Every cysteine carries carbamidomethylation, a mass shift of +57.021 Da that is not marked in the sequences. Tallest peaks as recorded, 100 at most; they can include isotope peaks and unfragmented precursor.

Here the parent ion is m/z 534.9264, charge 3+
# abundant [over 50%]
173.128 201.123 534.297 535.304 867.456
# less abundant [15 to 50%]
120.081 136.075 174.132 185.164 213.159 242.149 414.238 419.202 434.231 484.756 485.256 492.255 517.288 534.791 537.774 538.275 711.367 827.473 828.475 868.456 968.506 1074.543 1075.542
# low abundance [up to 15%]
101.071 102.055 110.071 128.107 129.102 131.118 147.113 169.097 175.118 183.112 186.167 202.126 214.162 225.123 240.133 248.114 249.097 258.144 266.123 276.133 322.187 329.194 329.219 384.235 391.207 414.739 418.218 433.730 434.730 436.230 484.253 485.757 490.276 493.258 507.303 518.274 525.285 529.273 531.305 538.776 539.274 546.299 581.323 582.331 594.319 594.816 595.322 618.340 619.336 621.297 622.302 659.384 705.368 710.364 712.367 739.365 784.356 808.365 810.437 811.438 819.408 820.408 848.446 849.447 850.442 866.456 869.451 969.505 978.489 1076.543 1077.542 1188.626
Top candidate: RGAVFSSNYEYPGR (0.90)
PTMs: none
Precursor mass error: -0.8 ppm
Share of listed intensity explained: 10%
Bonds covered: 9 of 13
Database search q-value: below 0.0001
Assigned peaks:
102.055	imm E
120.081	imm F
136.075	imm Y
175.118	y1
329.194	y3
384.235	b4
492.255	y4
493.258	y4 M+1
531.305	b5
618.340	b6
621.297	y5
622.302	y5 M+1
705.368	b7
784.356	y6
819.408	b8
820.408	b8 M+1

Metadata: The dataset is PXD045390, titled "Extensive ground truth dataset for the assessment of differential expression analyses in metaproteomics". Protease used: trypsin. Instrument and fragmentation method: Orbitrap Exploris 480, HCD.